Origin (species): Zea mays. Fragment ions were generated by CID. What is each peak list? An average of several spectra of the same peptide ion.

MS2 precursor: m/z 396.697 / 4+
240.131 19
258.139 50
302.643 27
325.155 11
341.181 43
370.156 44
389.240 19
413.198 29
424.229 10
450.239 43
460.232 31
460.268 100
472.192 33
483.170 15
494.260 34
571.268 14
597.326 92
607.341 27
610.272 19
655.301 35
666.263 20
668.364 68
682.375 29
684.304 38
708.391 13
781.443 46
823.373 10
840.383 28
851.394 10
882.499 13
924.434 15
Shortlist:
#1 M(ox)GVTHC(cam)TIAHALEK	90%
Calculated monoisotopic mass: 1582.7596 Da
Share of listed intensity explained: 46%
Bond coverage: 6 of 13
From protein: Sucrose synthase 2 (SUS1, P49036)
Position in protein: 432-445
Annotation: 460.268 [y4], 597.326 [y5], 668.364 [y6], 258.139 [y2-H2O], 781.443 [y7], 341.181 [b4-CH4SO], 240.131 [b3-CH4SO], 389.240 [y3], 882.499 [y8]